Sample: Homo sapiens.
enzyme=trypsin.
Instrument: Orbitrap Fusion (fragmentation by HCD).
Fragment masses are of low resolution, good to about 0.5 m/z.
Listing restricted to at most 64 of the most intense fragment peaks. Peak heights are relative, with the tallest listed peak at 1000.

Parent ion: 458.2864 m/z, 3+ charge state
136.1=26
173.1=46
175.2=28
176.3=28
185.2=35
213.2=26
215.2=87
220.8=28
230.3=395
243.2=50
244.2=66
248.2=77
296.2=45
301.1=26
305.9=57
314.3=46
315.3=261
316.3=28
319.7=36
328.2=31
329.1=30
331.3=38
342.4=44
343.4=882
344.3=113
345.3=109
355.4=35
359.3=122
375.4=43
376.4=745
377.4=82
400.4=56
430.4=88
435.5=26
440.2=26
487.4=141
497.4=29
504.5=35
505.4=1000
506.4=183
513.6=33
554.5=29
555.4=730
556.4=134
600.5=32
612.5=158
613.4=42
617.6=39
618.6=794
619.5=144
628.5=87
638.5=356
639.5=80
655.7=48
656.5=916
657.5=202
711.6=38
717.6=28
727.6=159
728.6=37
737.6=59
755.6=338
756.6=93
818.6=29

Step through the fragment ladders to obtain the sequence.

A precursor at m/z 458.2864 with charge 3+ means a neutral mass of 1371.837 Da.

y ladder from the C-terminus, baseline water + proton = 19.018:
y1 376.4: +357.4 = K(+229.16)
y2 505.4: +129.0 = E
y3 618.6: +113.2 = L/I
y4 717.6: +99.0 = V
y5 818.6: +101.0 = T
MH+ - last y ion: 554.2 = residues left unassigned

b series, reading in from the N-terminus, initial value a proton (1.007):
b1 343.4: +342.4 = L/I with the terminal +229.16
b3 555.4: +212.0 = a gap that fits D + P, or L/I + V (order open)
b4 656.5: +101.1 = T
b5 755.6: +99.1 = V
Last b ion to MH+ minus water: 599.2 = residues left unassigned

Combined: [+229.1629]-L[212.0]TVLEK[+229.1629]. These steps give only the mass of each gap. Leu and Ile weigh the same, so both are written L.

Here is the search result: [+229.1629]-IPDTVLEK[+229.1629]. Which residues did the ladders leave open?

212.0 Da is PD, whose residues add up to 212.080.
The whole peptide comes to 1371.838 Da, against 1371.837 measured.

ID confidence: 0.99
Ions assigned:
m/z 505.4: y2
m/z 656.5: b4
m/z 343.4: b1
m/z 618.6: y3
m/z 376.4: y1
m/z 555.4: b3
m/z 638.5: b4-H2O
m/z 755.6: b5
m/z 315.3: a1
m/z 657.5: b4 iso1
m/z 506.4: y2 iso1
m/z 619.5: y3 iso1
m/z 487.4: y2-H2O
m/z 556.4: b3 iso1
m/z 359.3: y4(2+)
m/z 756.6: b5 iso1
m/z 377.4: y1 iso1
m/z 639.5: b4-H2O iso1
m/z 600.5: y3-H2O
m/z 818.6: y5
m/z 717.6: y4